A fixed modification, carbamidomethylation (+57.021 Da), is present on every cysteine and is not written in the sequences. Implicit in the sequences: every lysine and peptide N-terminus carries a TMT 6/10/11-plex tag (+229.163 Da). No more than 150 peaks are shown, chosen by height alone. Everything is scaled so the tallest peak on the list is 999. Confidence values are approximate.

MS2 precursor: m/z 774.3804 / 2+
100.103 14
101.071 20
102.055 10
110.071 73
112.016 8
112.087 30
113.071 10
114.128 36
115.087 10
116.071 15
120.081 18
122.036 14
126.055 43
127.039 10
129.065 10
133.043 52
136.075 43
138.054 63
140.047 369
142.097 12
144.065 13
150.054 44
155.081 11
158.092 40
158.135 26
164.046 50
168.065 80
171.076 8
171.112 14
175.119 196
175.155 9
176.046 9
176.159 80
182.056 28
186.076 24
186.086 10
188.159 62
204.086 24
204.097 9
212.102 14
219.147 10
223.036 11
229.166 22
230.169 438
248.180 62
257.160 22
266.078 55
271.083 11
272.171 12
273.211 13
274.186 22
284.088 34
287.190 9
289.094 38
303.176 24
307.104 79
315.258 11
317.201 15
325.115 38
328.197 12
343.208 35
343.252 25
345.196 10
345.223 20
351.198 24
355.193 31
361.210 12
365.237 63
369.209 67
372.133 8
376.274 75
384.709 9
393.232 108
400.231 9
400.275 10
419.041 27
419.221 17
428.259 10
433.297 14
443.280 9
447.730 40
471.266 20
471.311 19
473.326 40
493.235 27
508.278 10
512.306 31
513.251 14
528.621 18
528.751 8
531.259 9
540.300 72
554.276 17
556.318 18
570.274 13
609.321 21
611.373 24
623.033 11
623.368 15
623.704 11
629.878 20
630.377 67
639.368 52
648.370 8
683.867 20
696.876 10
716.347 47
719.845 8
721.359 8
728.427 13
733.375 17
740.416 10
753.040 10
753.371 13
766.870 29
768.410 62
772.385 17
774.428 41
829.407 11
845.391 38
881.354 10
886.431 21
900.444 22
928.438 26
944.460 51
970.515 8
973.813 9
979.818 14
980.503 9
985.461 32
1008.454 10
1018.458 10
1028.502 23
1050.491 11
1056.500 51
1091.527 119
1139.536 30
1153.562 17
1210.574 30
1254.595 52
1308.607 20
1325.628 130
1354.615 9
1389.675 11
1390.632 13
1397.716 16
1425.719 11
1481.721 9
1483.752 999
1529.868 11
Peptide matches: {"YFVECGAM[+15.9949]AVR": "confident"}
Modifications: oxidation on M8
Calculated mass: 1546.7475 Da
Bond coverage: 10 of 10
Source protein: T-complex protein 1 subunit alpha (NEMVEDRAFT_v1g109595, A7S924)
Stretches of unproven order: none
Fragment assignments:
mz,ion
175.119,y(1)
274.186,y(2)
345.223,y(3)
1008.454,y(9)
393.232,b(1)
540.300,b(2)
639.368,b(3)
768.410,b(4)
928.438,b(5)
985.461,b(6)
1056.500,b(7)
158.092,y(1)-NH3
257.160,y(2)-NH3
328.197,y(3)-NH3
428.259,y(4)-CH4SO
556.318,y(6)-CH4SO
716.347,y(7)-CH4SO
845.391,y(8)-CH4SO
944.460,y(9)-CH4SO
1091.527,y(10)-CH4SO
1139.536,b(8)-CH4SO
1210.574,b(9)-CH4SO
365.237,a(1)
512.306,a(2)
611.373,a(3)
740.416,a(4)
900.444,a(5)
1028.502,a(7)
102.055,imm(E)
112.087,imm(R-NH3)
120.081,imm(F)
133.043,imm(C(cam))
136.075,imm(Y)
230.169,intact tag

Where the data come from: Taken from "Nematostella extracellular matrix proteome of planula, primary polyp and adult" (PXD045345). Species sampled: Nematostella vectensis. Sample conditions: material: decellularized mesoglea (extracellular matrix). The proteins were cleaved with trypsin. MS used: Q Exactive.